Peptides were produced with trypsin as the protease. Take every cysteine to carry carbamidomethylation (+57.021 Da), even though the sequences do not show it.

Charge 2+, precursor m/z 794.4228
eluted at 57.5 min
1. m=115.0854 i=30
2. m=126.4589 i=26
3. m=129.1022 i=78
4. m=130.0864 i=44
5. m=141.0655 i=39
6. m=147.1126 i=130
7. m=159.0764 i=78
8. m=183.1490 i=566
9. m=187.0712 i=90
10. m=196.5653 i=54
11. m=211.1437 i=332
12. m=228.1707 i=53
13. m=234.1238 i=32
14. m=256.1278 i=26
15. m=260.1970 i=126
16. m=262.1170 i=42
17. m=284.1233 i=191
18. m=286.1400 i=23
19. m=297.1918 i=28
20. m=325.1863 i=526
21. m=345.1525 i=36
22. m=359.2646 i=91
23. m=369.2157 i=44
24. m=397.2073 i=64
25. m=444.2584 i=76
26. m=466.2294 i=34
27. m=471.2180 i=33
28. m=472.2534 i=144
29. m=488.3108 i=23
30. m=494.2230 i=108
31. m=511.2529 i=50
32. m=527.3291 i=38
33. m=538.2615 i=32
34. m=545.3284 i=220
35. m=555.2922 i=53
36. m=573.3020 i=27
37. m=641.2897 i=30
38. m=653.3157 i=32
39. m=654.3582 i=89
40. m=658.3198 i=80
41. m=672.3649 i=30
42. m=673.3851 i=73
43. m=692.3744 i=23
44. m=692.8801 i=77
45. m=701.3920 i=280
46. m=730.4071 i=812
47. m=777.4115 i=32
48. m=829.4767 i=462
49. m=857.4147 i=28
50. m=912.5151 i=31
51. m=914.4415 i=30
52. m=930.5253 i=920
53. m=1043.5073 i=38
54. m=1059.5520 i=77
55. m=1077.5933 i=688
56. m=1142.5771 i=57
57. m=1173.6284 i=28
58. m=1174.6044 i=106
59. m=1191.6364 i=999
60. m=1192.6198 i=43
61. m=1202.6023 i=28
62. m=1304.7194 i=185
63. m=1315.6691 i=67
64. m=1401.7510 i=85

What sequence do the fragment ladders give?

For the precursor at m/z 794.4228 in charge state 2+, the neutral mass is 1586.831 Da.

The y series is read from the C-terminus and starts from water plus a proton (19.018):
y1 147.1126: +128.0948 = K
y2 260.1970: +113.0844 = L/I
y3 359.2646: +99.0676 = V
y4 488.3108: +129.0462 = tentatively E
y5 545.3284: +57.0176 = G
y6 673.3851: +128.0567 = Q
y7 730.4071: +57.0220 = G
y8 829.4767: +99.0696 = V
y9 930.5253: +101.0486 = T
y10 1077.5933: +147.0680 = F
y11 1191.6364: +114.0431 = N
y12 1304.7194: +113.0830 = L/I
From the final y ion to the full peptide (MH+): 283.12 = a gap that could be P + W

b-ion series, N-terminus onward, starting at 1.007 (a proton):
b? 187.0712: +186.0639 = a gap that could be W, or A + D, or E + G
b? 284.1233: +97.0521 = P
b? 397.2073: +113.0840 = L/I
b? 511.2529: +114.0456 = N
b? 658.3198: +147.0669 = F
b? 1043.5073: +385.1875 = residues not identified by this step

Putting the steps together: <186.0639>PLNFTVGQG<129.0462>VLK. This is not a full sequence. Leu and Ile weigh the same, so both are written L.

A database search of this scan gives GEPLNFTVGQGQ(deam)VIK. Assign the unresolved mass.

The gap of 186.0639 is GE, calculated 186.064.
The gap of 129.0462 is Q(deam), calculated 129.043.
Calculated mass 1586.830 Da; observed 1586.831 Da.

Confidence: 0.99
Peak labels:
| m/z | ion |
|---|---|
| 147.1126 | y1 |
| 260.1970 | y2 |
| 359.2646 | y3 |
| 488.3108 | y4 |
| 545.3284 | y5 |
| 673.3851 | y6 |
| 730.4071 | y7 |
| 829.4767 | y8 |
| 930.5253 | y9 |
| 1077.5933 | y10 |
| 1191.6364 | y11 |
| 1304.7194 | y12 |
| 701.3920 | y13++ |
| 187.0712 | b2 |
| 284.1233 | b3 |
| 397.2073 | b4 |
| 511.2529 | b5 |
| 658.3198 | b6 |
| 1043.5073 | b10 |
| 129.1022 | y1-H2O |
| 130.0864 | y1-NH3 |
| 912.5151 | y9-H2O |
| 1173.6284 | y11-H2O |
| 1174.6044 | y11-NH3 |
| 692.8801 | y13-NH3++ |
| 494.2230 | b5-NH3 |
| 641.2897 | b6-NH3 |
| 159.0764 | a2 |
| 256.1278 | a3 |
| 369.2157 | a4 |
| 183.1490 | internal PL-CO |
| 211.1437 | internal PL |
| 234.1238 | internal NF-CO |
| 262.1170 | internal NF |
| 286.1400 | internal GQ(deam)V |
| 325.1863 | internal PLN |
| 472.2534 | internal PLNF |
| 573.3020 | internal PLNFT |